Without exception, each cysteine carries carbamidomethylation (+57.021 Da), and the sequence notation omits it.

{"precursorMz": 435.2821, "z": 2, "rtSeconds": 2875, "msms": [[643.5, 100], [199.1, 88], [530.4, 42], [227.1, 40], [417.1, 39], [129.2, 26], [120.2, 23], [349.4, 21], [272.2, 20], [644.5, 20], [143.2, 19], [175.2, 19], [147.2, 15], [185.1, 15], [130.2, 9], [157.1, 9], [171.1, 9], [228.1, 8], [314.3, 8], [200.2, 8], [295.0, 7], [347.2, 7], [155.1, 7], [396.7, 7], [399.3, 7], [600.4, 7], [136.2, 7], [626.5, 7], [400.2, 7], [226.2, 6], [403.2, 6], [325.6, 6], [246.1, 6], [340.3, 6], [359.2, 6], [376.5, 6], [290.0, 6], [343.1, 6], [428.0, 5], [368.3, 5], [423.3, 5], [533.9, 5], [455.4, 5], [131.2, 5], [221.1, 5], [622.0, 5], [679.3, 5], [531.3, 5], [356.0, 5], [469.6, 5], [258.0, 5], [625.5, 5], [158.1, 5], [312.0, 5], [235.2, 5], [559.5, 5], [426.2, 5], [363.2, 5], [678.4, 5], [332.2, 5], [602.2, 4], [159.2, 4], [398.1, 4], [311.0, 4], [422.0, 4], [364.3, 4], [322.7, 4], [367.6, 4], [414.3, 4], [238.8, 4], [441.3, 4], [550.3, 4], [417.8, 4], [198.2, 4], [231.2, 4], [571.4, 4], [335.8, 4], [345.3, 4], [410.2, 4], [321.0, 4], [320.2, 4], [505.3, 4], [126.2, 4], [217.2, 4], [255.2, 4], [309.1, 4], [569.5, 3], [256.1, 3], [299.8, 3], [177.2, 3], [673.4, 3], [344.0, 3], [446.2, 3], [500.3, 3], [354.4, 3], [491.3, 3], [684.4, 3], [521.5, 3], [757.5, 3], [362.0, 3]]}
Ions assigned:
175.2: y1 +R
246.1: y2 +A
417.1: y4 +GN
530.4: y5 +I
643.5: y6 +L
227.1: b2 +LI
340.3: b3 +L
157.1: y1-H2O
199.1: a2
531.3: y5 M+1
644.5: y6 M+1
Candidate: LILIGNAR, very high
Modifications: none
Molecular formula: C39H72N12O10
Theoretical neutral mass: 868.5494 Da
Explained intensity: 41%
Bond coverage: 5 of 7
Organism: Methylorubrum extorquens
Neutral mass: 868.550 Da

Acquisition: The sample derives from Methylorubrum extorquens PA1. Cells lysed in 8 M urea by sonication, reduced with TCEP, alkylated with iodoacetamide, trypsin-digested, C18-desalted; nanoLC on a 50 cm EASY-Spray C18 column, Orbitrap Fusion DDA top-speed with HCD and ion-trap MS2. Sample details: strain: PA1; material: bacterial cells. Protein cleavage by trypsin. Note that the data were acquired on Orbitrap Fusion with HCD fragmentation. Fragment tolerance: 0.5 m/z.